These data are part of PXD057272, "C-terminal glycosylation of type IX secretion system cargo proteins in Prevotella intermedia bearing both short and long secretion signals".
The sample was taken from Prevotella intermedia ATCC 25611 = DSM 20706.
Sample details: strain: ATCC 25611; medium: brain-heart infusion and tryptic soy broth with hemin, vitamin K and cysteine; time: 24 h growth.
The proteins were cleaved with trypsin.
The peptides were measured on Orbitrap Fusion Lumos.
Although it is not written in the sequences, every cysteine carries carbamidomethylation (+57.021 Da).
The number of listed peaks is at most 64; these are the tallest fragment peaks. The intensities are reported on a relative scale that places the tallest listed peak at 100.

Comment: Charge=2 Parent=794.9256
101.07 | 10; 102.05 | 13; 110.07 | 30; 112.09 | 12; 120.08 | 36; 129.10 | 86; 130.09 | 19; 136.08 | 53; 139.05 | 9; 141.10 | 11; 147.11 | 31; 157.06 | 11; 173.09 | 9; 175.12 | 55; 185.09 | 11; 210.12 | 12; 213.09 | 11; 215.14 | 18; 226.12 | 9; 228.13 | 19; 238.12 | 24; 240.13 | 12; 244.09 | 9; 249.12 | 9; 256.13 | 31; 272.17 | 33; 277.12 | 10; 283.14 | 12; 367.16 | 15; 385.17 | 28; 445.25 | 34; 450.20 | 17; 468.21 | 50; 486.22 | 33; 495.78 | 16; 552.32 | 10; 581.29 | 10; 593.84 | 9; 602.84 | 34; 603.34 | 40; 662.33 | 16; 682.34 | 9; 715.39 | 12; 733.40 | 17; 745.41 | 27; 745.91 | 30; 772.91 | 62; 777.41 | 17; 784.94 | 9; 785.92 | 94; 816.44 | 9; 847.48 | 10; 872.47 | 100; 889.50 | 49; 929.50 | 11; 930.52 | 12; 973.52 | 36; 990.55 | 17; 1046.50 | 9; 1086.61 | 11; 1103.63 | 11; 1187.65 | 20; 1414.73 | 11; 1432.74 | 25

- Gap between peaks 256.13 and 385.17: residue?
  The gap amounts to 129.04; the matching residue is glutamate (E) at residue mass 129.04.

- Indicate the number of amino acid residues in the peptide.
  14 residues.

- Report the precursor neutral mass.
  By the relation M = (m/z − 1.00728) × 2, M is 1587.837 Da.

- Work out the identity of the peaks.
  175.12 (y1 +R); 889.50 (y7); 445.25 (y7²⁺); 990.55 (y8 +T); 495.78 (y8²⁺); 1103.63 (y9 +L); 552.32 (y9²⁺); 602.84 (y10²⁺ +T); 745.41 (y13²⁺ +GVE); 157.06 (b2 +[Acetyl]-GG); 256.13 (b3 +V); 385.17 (b4 +E); 486.22 (b5 +T); 1414.73 (b13); 662.33 (y5-NH3); 872.47 (y7-NH3); 973.52 (y8-NH3); 1086.61 (y9-NH3); 1187.65 (y10-NH3); 593.84 (y10-H2O²⁺); 139.05 (b2-H2O); 238.12 (b3-H2O); 367.16 (b4-H2O); 468.21 (b5-H2O); 581.29 (b6-H2O); 682.34 (b7-H2O); 228.13 (a3); 785.92 (parent-H2O²⁺); 215.14 (int(TL)); 715.39 (int(PISFNR)); 102.05 (E immonium); 112.09 (R-NH3 immonium); 120.08 (F immonium); 603.34 (y10²⁺ isotope); 745.91 (y13²⁺ isotope)

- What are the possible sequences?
    [Acetyl]-GGVETLTPISFNRR, probability 85%

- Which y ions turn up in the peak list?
  y1, y7, y8, y9, y10 and y13.

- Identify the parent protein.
  Major outer membrane protein OmpA (PI172_0587, A0AAD1F6L6), residues 373 to 386 (not unique: other genes encoding it, 12).

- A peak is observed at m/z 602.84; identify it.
  m/z 602.84 corresponds to y10²⁺, i.e. the last 10 residues (TLTPISFNRR), charge 2+.